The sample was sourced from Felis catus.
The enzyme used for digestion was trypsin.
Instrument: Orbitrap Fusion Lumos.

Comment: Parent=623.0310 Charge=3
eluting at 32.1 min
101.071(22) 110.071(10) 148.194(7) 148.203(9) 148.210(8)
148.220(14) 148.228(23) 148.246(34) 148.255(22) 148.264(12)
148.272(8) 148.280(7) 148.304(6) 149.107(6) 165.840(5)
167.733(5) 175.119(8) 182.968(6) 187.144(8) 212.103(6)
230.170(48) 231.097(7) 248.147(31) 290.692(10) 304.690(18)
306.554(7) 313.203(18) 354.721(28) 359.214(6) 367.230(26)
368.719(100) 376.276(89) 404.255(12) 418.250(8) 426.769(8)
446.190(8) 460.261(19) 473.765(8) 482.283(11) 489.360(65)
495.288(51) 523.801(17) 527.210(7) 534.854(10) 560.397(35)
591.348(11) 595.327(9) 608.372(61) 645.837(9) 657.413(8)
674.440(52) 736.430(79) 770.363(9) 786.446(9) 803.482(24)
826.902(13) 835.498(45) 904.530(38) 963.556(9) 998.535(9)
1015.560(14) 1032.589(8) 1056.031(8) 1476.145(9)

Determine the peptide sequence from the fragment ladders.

The precursor's neutral mass is 1866.071 Da, given m/z 623.0310 and charge 3+.

y ions: C-terminus first, starting mass water plus a proton (19.018):
y1 376.276: +357.258 = K(+229.16)
y2 489.360: +113.084 = L/I
y3 560.397: +71.037 = A
y4 674.440: +114.043 = N
y5 803.482: +129.042 = E
y6 904.530: +101.048 = T
y7 1032.589: +128.059 = Q
MH+ - last y ion: 834.49 = residues left unassigned

b series, N-terminal residue first, counted from a proton (1.007):
b1 367.230: +366.223 = H with the terminal +229.16
b2 495.288: +128.058 = Q
b3 608.372: +113.084 = L/I
b4 736.430: +128.058 = Q
b5 835.498: +99.068 = V
b6 963.556: +128.058 = Q

[+229.1629]-HQLQVQTENALK[+229.1629], calculated mass 1866.073 Da, is the peptide that was matched. These steps cannot tell L from I.

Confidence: confident, 99%
Assigned peaks:
| m/z | ion |
|---|---|
| 376.276 | y1 |
| 489.360 | y2 |
| 560.397 | y3 |
| 674.440 | y4 |
| 803.482 | y5 |
| 904.530 | y6 |
| 1032.589 | y7 |
| 367.230 | b1 |
| 495.288 | b2 |
| 248.147 | b2^2+ |
| 608.372 | b3 |
| 304.690 | b3^2+ |
| 736.430 | b4 |
| 368.719 | b4^2+ |
| 835.498 | b5 |
| 418.250 | b5^2+ |
| 963.556 | b6 |
| 482.283 | b6^2+ |
| 657.413 | y4-NH3 |
| 1015.560 | y7-NH3 |
| 591.348 | b3-NH3 |
| 473.765 | b6-NH3^2+ |
| 523.801 | b7-H2O^2+ |
| 645.837 | b9-NH3^2+ |
| 231.097 | int TE |
| 101.071 | Imm-Q |
| 110.071 | Imm-H |
| 230.170 | whole tag |